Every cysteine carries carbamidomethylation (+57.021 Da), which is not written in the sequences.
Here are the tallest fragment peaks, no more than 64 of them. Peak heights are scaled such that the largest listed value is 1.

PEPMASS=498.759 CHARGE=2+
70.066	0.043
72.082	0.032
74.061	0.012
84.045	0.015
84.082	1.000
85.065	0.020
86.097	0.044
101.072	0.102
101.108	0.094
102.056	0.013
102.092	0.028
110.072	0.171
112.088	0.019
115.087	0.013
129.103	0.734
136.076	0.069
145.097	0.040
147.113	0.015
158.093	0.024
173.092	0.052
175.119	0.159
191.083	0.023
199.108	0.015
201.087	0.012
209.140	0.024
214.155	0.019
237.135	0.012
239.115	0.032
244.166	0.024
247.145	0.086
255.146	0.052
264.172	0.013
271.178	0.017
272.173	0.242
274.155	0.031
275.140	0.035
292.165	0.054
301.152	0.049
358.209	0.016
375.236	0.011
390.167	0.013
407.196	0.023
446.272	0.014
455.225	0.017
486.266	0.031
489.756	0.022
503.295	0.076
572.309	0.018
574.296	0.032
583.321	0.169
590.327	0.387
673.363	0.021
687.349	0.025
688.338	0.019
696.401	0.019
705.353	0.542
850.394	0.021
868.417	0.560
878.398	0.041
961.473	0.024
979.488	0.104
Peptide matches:
* KYDSGASIR, probability 99%
Calculated mass: 995.5036 Da
Neutral mass: 995.503 Da
Annotated peaks: Imm-K-NH3 (84.082); y_8 (868.417); y_7 (705.353); y_6 (590.327); y_1 (175.119); a_1 (101.108); y_5 (503.295); Imm-Y (136.076); b_2 (292.165); Imm-L/I (86.097); b_2-NH3 (275.140); b_2-H2O (274.155); y_5-NH3 (486.266); y_7-H2O (687.349); y_1-NH3 (158.093); b_3 (407.196); parent-H2O 2+ (489.756); Imm-R-NH3 (112.088); y_2-NH3 (271.178); y_3-NH3 (358.209); y_4 (446.272); b_3-NH3 (390.167); a_2 (264.172); y_3 (375.236)

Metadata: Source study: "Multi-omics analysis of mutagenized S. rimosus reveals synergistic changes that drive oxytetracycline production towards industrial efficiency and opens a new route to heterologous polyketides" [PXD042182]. Species sampled: Streptomyces rimosus subsp. rimosus. Recorded for this sample: material: cells. The proteins underwent trypsin digestion. Recorded on Q Exactive HF. Note that fragments of known charge are reported as if singly charged.